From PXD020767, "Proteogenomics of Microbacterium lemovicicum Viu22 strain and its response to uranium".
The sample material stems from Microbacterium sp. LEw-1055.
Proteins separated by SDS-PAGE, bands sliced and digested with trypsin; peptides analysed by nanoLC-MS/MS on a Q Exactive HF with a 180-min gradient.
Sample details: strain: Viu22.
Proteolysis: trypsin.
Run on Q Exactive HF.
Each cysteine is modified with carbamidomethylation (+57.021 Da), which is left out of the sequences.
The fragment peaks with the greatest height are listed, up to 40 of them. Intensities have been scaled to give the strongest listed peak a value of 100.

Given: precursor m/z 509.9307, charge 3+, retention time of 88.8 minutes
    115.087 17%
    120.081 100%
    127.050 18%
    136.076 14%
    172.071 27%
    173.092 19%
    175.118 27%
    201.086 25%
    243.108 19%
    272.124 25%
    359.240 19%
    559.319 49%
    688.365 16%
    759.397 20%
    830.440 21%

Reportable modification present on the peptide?
No.

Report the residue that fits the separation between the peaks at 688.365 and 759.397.
A difference of 71.032 is observed; it matches alanine (A), residue mass 71.037.

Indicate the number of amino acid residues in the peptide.
A total of 16 residues.

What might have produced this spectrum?
GNAAAEAIAAEAEALR
Estimated probability: 99%

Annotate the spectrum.
559.319 -> y5; 175.118 -> y1; 172.071 -> b2; 201.086 -> AE internal; 272.124 -> AAE internal; 830.440 -> y8; 759.397 -> y7; 173.092 -> AE-CO internal; 243.108 -> b3; 359.240 -> y3; 688.365 -> y6

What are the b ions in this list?
b2 and b3.

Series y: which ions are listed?
y1, y3, y5, y6, y7 and y8.